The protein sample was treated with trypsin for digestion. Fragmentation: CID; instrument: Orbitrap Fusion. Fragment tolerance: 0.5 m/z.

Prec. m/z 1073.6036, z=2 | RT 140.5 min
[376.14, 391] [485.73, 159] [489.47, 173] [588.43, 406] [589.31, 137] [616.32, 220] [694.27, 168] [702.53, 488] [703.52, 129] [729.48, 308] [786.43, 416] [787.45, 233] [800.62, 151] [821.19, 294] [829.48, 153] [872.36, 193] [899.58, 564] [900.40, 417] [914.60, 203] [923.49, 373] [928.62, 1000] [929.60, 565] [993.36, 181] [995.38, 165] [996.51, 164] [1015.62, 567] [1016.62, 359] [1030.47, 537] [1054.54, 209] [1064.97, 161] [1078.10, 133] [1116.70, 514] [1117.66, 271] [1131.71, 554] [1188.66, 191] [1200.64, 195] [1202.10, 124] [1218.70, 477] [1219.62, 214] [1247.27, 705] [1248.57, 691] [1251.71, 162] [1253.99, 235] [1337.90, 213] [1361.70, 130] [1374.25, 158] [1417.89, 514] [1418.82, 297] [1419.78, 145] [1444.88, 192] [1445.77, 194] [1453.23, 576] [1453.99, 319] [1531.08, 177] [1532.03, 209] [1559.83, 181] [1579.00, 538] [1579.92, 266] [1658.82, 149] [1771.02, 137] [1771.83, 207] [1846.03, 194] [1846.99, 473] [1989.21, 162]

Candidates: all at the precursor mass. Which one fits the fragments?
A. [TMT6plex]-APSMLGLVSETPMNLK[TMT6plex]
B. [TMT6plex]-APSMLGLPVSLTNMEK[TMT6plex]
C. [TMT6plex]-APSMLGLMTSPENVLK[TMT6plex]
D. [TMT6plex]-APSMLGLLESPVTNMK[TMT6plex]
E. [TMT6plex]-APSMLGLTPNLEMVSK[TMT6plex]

[TMT6plex]-APSMLGLMTSPENVLK[TMT6plex], choice C.

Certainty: 0.99
Matched peaks: 928.62 [y6], 1015.62 [y7], 929.60 [y6 isotope], 899.58 [b7], 1131.71 [b9], 1030.47 [b8], 1116.70 [y8], 1417.89 [y11], 702.53 [y4], 1218.70 [b10], 900.40 [b7 isotope], 786.43 [b6], 588.43 [y3], 376.14 [y1], 923.49 [y15++], 1016.62 [y7 isotope], 729.48 [b5], 1418.82 [y11 isotope], 1117.66 [y8 isotope], 787.45 [b6 isotope], 616.32 [b4], 1219.62 [b10 isotope], 1532.03 [y12 isotope], 914.60 [y15-H2O++], 1200.64 [b10-H2O], 1846.03 [y15], 1445.77 [b12 isotope], 1444.88 [b12], 1531.08 [y12], 489.47 [y2], 1064.97 [precursor-H2O++], 1771.02 [b15], 589.31 [y3 isotope], 703.52 [y4 isotope]